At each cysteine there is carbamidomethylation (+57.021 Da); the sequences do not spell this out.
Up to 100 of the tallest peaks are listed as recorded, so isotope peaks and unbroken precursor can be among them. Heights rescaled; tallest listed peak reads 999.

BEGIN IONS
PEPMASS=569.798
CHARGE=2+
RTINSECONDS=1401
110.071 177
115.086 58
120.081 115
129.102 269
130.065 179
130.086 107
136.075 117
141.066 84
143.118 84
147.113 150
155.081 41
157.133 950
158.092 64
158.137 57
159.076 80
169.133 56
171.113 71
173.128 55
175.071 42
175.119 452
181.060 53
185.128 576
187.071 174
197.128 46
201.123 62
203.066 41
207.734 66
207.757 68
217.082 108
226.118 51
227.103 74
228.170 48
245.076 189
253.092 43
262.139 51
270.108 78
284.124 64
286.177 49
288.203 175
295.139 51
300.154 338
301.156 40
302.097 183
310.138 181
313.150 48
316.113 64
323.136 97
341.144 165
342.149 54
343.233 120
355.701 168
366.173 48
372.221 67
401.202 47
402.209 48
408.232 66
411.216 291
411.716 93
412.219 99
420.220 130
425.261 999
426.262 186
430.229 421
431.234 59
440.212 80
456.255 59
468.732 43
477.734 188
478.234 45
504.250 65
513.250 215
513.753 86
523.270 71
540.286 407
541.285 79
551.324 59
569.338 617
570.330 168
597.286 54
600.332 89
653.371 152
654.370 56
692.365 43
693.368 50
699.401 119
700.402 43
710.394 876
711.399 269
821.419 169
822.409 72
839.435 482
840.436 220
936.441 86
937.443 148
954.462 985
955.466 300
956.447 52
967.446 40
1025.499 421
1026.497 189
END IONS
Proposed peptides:
#1 LADEGLDHLR (near certain)
Modifications: none
Molecular formula: C48H79N15O17
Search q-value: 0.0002
Measured neutral mass: 1137.581 Da
Explained peaks: 110.071 -> H immonium, 143.118 -> internal GL-CO, 157.133 -> a2, 158.092 -> y1-NH3, 158.137 -> a2 iso1, 159.076 -> internal AD-CO, 171.113 -> internal GL, 175.119 -> y1, 185.128 -> b2, 187.071 -> internal AD, 217.082 -> internal DE-CO, 245.076 -> internal DE, 253.092 -> internal DH, 288.203 -> y2, 300.154 -> b3, 301.156 -> b3 iso1, 302.097 -> internal DEG, 316.113 -> internal ADE, 355.701 -> y6²⁺, 408.232 -> y3-NH3, 411.216 -> y7-H2O²⁺, 411.716 -> y7-H2O²⁺ iso1, 412.219 -> y7-H2O²⁺ iso2, 420.220 -> y7²⁺, 425.261 -> y3, 426.262 -> y3 iso1, 468.732 -> y8-H2O²⁺, 477.734 -> y8²⁺, 478.234 -> y8²⁺ iso1, 504.250 -> y9-H2O²⁺, 513.250 -> y9²⁺, 513.753 -> y9²⁺ iso1, 540.286 -> y4, 541.285 -> y4 iso1, 653.371 -> y5, 654.370 -> y5 iso1, 693.368 -> y6-NH3, 710.394 -> y6, 711.399 -> y6 iso1, 821.419 -> y7-H2O, 822.409 -> y7-NH3, 839.435 -> y7, 840.436 -> y7 iso1, 937.443 -> y8-NH3, 954.462 -> y8, 955.466 -> y8 iso1, 1025.499 -> y9, 1026.497 -> y9 iso1

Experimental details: Proteolytic enzyme: trypsin. For these measurements the instrument was Q Exactive and fragmentation was done by HCD.